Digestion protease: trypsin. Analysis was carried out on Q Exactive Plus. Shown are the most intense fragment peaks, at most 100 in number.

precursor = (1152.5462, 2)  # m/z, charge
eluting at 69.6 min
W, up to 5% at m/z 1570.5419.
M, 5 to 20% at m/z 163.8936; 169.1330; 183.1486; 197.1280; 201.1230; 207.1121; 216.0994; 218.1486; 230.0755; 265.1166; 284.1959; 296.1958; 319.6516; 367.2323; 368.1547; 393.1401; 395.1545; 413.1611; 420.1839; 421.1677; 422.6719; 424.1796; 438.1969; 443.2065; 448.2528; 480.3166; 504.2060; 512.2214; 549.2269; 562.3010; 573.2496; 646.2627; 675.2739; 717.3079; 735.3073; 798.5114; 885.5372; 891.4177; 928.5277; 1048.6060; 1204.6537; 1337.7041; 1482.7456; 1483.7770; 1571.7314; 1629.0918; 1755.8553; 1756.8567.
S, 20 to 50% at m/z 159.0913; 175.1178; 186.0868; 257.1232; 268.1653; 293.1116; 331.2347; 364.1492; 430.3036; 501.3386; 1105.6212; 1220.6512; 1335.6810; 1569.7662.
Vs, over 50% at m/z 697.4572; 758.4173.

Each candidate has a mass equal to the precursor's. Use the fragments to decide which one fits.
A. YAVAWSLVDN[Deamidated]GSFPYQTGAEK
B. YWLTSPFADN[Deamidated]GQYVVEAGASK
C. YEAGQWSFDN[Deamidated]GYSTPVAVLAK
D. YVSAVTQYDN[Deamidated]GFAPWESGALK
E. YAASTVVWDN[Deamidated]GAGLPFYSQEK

Answer: C
Per candidate, the matched b and y ions number 0 for A, 0 for B, 19 for C, 1 for D and 0 for E.

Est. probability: 0.99
Peaks accounted for: imm. W (159.0913), PV-CO internal (169.1330), GQ internal (186.0868), PV internal (197.1280), y2-NH3 (201.1230), y2 (218.1486), AGQ internal (257.1232), a2 (265.1166), PVA internal (268.1653), AVL internal (284.1959), b2 (293.1116), y3 (331.2347), b3 (364.1492), PVAV internal (367.2323), b4 (421.1677), y4 (430.3036), PVAVL internal (480.3166), y5 (501.3386), b5 (549.2269), y7 (697.4572), b6-H2O (717.3079), b6 (735.3073), y8 (798.5114), y9 (885.5372), y10 (1048.6060), y11 (1105.6212), y12 (1220.6512), y13 (1335.6810), y14 (1482.7456), y15 (1569.7662), y16 (1755.8553), y16 isotope (1756.8567)